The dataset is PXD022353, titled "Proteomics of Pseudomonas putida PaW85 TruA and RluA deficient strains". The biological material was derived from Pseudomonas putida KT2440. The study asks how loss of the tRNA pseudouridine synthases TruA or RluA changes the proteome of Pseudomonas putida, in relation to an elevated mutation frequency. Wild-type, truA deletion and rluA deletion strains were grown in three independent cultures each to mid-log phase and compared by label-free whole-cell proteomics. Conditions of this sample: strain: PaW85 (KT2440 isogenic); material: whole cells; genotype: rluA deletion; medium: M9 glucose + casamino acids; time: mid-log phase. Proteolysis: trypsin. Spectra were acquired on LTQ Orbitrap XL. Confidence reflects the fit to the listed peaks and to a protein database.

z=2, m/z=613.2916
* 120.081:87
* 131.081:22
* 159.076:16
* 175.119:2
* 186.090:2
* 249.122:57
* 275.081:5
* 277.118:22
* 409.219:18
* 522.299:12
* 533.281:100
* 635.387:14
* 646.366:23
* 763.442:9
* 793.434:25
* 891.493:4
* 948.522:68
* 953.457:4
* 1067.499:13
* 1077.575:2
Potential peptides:
1. SAGGC[+57.0215]FLPFGGR 99%
Elemental formula: C54H80N16O15S
Calculated mass: 1224.5710 Da
Backbone bonds with an ion: 6 of 11
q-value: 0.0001
Protein: Uncharacterized protein (PP_5463, A0A140FW12)
Position in protein: 169-180
Protein's organism: Pseudomonas putida
Order taken from the database: S1-A2, P8-G11
Fragment ions:
| m/z | ion |
|---|---|
| 175.119 | y1 |
| 533.281 | y5 |
| 646.366 | y6 |
| 793.434 | y7 |
| 953.457 | y8 |
| 1067.499 | y10 |
| 159.076 | b2 |
| 131.081 | a2 |
| 275.081 | internal GGC[+57.0215] |
| 120.081 | immonium F |
Looks chimeric with: FEGGAQLIFSR, charge 2, m/z 612.82; its peaks: b2 277.118, y3 409.219, y4 522.299, y5 635.387, y6 763.442, y9 948.522